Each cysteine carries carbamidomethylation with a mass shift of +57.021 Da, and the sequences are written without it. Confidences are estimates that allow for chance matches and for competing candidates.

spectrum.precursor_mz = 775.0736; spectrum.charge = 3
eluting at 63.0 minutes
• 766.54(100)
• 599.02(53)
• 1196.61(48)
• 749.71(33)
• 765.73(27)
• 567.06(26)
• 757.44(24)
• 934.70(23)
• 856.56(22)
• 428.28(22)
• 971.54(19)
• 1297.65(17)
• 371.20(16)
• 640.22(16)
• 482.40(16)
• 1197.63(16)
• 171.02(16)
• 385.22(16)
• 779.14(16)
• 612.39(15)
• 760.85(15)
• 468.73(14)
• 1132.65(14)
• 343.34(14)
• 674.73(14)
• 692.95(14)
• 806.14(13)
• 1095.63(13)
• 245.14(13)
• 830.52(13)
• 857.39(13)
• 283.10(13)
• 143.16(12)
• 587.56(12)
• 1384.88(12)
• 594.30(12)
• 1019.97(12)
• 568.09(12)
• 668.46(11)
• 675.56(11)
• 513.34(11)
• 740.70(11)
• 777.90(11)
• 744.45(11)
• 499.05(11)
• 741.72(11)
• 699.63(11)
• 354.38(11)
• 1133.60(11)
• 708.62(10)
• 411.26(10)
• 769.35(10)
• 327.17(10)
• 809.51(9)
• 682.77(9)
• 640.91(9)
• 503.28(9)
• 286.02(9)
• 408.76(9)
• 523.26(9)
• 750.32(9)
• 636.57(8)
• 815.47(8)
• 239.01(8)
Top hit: VADGLGVTIISTPQGVM[Oxidation]ADHVAR - secure
PTMs: oxidation on M17
Calculated mass: 2322.2002 Da
Precursor mass error: -0.5 ppm
Explained intensity: 39%
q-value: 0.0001
Protein: Small ribosomal subunit protein uS8 (rpsH, A0A1S1PAI5)
Protein positions: 96-118
Residues the ladder does not order: V1-A2, D3-G4, P13-Q14, G15-V16, A18-D19, H20-R23
Assignments: y4 (482.40), y6 (668.46), y7 (815.47), y9 (971.54), y11 (1196.61), y11^2 (599.02), y12 (1297.65), y13^2 (692.95), y14^2 (749.71), y15^2 (806.14), y16^2 (856.56), y18^2 (934.70), b2 (171.02), b4 (343.34), b6 (513.34), b7 (612.39), b7-H2O (594.30), a2 (143.16), a5 (428.28), p-H2O^3 (769.35), y11+i (1197.63)

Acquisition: Sample species: Methylorubrum extorquens PA1. The sample: strain: PA1; material: bacterial cells; setting: in planta (Arabidopsis thaliana phyllosphere). Protein digestion was performed with trypsin. Instrument used: Orbitrap Fusion. Fragmentation used: HCD. MS2 resolution: low (0.5 m/z tolerance).